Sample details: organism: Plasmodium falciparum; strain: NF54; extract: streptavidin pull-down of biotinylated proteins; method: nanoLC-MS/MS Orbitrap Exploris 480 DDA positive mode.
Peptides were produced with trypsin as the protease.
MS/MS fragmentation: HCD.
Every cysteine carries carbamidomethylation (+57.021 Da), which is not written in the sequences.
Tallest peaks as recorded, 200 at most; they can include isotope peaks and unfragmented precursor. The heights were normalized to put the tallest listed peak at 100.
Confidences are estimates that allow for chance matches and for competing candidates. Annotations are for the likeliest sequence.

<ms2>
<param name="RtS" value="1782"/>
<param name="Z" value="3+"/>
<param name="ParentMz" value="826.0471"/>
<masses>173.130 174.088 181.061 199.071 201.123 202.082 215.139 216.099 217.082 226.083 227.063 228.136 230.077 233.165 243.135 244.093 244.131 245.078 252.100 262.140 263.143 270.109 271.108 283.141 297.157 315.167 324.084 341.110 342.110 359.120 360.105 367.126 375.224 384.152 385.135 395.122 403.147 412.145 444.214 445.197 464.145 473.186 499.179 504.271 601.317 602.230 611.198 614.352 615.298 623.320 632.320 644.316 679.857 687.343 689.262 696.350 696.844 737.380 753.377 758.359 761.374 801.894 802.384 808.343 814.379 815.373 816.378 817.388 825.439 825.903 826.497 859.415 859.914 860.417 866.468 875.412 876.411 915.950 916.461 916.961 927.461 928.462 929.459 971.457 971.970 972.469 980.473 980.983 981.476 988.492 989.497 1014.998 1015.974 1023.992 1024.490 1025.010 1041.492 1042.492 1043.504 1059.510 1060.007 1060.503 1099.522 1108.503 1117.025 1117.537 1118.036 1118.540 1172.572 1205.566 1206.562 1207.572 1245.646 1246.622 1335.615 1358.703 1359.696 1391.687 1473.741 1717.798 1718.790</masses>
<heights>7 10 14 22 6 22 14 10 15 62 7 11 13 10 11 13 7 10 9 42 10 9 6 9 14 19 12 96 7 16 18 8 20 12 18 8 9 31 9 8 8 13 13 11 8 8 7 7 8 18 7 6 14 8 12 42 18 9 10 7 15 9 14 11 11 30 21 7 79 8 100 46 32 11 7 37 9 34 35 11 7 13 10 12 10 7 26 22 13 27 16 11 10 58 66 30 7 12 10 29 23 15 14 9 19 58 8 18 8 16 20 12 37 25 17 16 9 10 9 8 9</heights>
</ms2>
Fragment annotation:
199.071,int. SE-18
202.082,int. ND-28
215.139,int. EI-28
216.099,a2
217.082,int. SE
226.083,b2-18
227.063,b2-17
228.136,int. IN
230.077,int. ND
243.135,int. EI
244.093,b2
244.131,y2-18
245.078,int. DE
262.140,y2
263.143,y2 iso1
341.110,b3-18
342.110,b3-18 iso1
359.120,b3
360.105,int. DED
375.224,y3
403.147,int. DASE
412.145,b4-18
445.197,int. SEID
473.186,int. IDED
499.179,b5-18
504.271,y4
615.298,y5-17
623.320,y10(2+)
632.320,y5
679.857,y11(2+)
737.380,y12(2+)
761.374,y6
801.894,y13(2+)
859.415,y14(2+)
859.914,y14(2+) iso1
860.417,y14(2+) iso2
875.412,y7
876.411,y7 iso1
915.950,y15(2+)
971.457,y8-17
971.970,y16-17(2+)
972.469,y16-17(2+) iso1
980.473,y16(2+)
980.983,y16(2+) iso1
981.476,y16(2+) iso2
988.492,y8
989.497,y8 iso1
1014.998,y17-18(2+)
1023.992,y17(2+)
1024.490,y17(2+) iso1
1059.510,y18(2+)
1060.007,y18(2+) iso1
1060.503,y18(2+) iso2
1099.522,y9-18
1108.503,y19-17(2+)
1117.025,y19(2+)
1117.537,y9
1118.540,y9 iso1
1245.646,y10
1358.703,y11
1359.696,y11 iso1
1473.741,y12
1717.798,y14
1718.790,y14 iso1
Rank 1: ENDASEIDEDIKEINEQEIDK [99%]
Elemental formula: C101H162N26O46
Share of listed intensity explained: 60%
Backbone bonds with an ion: 18 of 20
Measured neutral mass: 2475.119 Da
Stretches of unproven order: E1-N2, D20-K21